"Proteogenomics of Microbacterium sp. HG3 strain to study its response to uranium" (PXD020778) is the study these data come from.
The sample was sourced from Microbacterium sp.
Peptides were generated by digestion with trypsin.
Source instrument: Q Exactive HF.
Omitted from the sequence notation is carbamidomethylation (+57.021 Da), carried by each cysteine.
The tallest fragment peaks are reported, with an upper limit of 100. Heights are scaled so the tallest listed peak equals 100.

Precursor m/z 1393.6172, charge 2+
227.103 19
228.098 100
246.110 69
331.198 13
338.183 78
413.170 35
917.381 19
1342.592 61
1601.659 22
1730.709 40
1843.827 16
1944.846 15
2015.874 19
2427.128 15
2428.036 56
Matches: no reliable match